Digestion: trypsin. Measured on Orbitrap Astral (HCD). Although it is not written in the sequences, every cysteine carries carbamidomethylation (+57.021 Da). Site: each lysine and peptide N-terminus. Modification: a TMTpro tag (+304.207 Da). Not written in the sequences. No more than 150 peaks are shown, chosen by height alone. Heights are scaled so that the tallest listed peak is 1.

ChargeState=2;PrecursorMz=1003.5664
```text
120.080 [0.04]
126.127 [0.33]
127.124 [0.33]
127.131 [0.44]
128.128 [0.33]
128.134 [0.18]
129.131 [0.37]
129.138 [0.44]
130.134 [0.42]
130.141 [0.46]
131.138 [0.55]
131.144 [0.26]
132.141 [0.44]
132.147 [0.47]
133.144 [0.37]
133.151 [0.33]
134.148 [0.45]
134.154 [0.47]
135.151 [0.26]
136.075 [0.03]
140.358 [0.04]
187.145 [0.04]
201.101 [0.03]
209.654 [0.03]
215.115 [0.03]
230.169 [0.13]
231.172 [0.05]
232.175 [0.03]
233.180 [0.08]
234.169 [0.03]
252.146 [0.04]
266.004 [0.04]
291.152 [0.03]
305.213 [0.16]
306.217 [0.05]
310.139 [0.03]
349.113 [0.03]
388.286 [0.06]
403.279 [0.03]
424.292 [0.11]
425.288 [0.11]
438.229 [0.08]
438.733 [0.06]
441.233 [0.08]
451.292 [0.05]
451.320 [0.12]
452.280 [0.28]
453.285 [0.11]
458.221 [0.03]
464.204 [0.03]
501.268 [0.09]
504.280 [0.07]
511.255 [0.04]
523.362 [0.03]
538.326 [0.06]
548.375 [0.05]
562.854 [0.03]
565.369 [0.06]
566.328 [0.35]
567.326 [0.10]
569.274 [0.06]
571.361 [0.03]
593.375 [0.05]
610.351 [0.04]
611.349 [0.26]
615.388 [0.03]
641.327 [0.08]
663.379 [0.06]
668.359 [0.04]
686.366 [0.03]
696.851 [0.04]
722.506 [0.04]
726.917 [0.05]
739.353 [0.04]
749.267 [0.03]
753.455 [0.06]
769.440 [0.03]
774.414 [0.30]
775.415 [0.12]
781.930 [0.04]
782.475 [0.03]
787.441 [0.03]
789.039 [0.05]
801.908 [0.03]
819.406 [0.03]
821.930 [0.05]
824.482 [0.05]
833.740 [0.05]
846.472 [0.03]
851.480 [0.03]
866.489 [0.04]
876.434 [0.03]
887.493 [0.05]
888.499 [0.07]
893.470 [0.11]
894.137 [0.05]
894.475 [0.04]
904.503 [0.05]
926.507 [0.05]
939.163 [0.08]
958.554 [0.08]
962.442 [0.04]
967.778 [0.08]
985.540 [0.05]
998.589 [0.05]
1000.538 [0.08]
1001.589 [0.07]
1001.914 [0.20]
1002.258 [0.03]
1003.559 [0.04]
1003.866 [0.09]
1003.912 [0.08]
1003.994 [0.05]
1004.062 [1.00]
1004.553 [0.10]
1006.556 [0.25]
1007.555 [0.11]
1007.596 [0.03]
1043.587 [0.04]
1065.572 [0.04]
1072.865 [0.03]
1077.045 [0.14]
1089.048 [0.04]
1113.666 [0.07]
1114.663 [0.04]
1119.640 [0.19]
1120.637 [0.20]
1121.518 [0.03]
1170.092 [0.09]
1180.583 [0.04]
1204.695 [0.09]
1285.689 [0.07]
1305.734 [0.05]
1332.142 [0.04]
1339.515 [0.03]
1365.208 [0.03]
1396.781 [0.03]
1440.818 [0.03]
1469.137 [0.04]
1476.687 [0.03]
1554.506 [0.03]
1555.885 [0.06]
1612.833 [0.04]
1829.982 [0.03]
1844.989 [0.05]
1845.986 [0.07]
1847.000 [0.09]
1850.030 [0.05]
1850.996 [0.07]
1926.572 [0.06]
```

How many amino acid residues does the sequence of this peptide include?
11 amino acid residues.

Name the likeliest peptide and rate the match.
FNPTELIIYCK
Match confidence: 0.99

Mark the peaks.
m/z 451.32: y(1)
m/z 611.35: y(2)
m/z 774.41: y(3)
m/z 887.49: y(4)
m/z 1113.67: y(6)
m/z 1440.82: y(9)
m/z 452.28: b(1)
m/z 566.33: b(2)
m/z 663.38: b(3)
m/z 893.47: b(5)
m/z 1006.56: b(6)
m/z 1119.64: b(7)
m/z 876.43: b(5)-NH3
m/z 424.29: a(1)
m/z 538.33: a(2)
m/z 441.23: int PTEL
m/z 120.08: imm F
m/z 136.08: imm Y
m/z 305.21: cleaved tag
m/z 126.13: reporter ion
m/z 127.12: reporter ion
m/z 127.13: reporter ion
m/z 128.13: reporter ion
m/z 128.13: reporter ion
m/z 129.13: reporter ion
m/z 129.14: reporter ion
m/z 130.13: reporter ion
m/z 130.14: reporter ion
m/z 131.14: reporter ion
m/z 131.14: reporter ion
m/z 132.14: reporter ion
m/z 132.15: reporter ion
m/z 133.14: reporter ion
m/z 133.15: reporter ion
m/z 134.15: reporter ion
m/z 134.15: reporter ion
m/z 135.15: reporter ion
m/z 306.22: cleaved tag M+1
m/z 453.29: b(1) M+1
m/z 775.42: y(3) M+1
m/z 894.48: b(5) M+1
m/z 1007.56: b(6) M+1
m/z 1114.66: y(6) M+1
m/z 1120.64: b(7) M+1

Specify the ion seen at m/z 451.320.
m/z 451.320 is due to y(1), that is, the last residue (K), charge 1+.

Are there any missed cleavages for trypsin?
No site was missed.

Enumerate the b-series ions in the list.
b1, b2, b3, b5, b6 and b7.